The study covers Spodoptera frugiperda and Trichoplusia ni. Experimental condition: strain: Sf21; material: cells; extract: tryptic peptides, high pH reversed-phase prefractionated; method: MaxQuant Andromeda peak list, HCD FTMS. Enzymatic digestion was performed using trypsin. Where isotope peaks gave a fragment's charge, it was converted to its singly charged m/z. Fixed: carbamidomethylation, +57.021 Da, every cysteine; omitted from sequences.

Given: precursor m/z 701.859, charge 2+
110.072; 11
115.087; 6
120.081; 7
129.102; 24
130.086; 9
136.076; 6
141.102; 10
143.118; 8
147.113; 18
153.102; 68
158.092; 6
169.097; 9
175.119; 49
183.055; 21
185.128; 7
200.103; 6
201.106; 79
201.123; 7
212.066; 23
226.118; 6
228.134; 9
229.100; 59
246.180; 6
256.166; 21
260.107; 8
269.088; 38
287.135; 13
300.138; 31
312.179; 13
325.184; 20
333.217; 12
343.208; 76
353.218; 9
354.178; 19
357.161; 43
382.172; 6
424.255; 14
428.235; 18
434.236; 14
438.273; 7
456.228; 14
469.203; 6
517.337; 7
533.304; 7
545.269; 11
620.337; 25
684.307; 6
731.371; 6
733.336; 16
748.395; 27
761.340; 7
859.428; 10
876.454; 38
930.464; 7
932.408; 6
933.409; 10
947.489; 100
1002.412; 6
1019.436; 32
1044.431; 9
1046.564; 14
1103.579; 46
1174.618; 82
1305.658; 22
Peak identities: 175.119 (y(1)) | 434.236 (y(4)) | 533.304 (y(5)) | 620.337 (y(6)) | 748.395 (y(7)) | 876.454 (y(8)) | 947.489 (y(9)) | 1046.564 (y(10)) | 1103.579 (y(11)) | 1174.618 (y(12)) | 1305.658 (y(13)) | 229.100 (b(2)) | 300.138 (b(3)) | 357.161 (b(4)) | 456.228 (b(5)) | 158.092 (y(1)-NH3) | 731.371 (y(7)-NH3) | 859.428 (y(8)-NH3) | 930.464 (y(9)-NH3) | 201.106 (a(2)) | 428.235 (a(5)) | 200.103 (int AQ) | 201.123 (int VT) | 228.134 (int AGV) | 260.107 (int MAG)
Sequence: PMAGVAQQSVTASR
Reliability: 99%
Formula: C57H99N19O20S; Explained intensity: 55%; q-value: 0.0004; Order not fixed by the main ion series: T11-S13